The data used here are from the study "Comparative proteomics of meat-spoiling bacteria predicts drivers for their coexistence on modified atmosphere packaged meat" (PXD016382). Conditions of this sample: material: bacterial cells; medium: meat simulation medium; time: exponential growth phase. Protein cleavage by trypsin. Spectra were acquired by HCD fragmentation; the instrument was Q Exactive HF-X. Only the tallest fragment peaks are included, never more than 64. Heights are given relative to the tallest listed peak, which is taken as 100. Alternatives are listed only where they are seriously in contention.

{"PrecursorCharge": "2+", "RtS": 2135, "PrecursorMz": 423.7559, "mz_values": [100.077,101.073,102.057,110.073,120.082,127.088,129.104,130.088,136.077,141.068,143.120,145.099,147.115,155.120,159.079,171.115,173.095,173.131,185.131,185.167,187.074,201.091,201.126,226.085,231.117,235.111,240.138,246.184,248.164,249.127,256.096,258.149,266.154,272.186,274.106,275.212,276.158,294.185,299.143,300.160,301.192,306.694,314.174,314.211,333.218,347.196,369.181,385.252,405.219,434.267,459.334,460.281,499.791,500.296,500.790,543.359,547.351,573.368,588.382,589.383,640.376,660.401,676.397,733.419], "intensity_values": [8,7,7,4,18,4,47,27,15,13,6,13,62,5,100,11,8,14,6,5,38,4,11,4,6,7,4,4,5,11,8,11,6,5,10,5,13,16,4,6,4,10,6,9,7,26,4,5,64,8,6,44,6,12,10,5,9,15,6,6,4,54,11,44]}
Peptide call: LGELTSVK, 99%
Formula: C37H67N9O13 | Precursor mass error: +13.5 ppm | Explained intensity: 27% | Cleavages seen: 7 of 7 | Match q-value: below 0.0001 | Precursor neutral mass: 845.497 Da | Order taken from the database: none
Peak identities: 147.115 is y1; 129.104 is y1-H2O; 733.419 is y7; 130.088 is y1-NH3; 676.397 is y6; 171.115 is b2; 547.351 is y5; 434.267 is y4; 102.057 is immonium E; 333.218 is y3; 300.160 is b3; 143.120 is a2; 246.184 is y2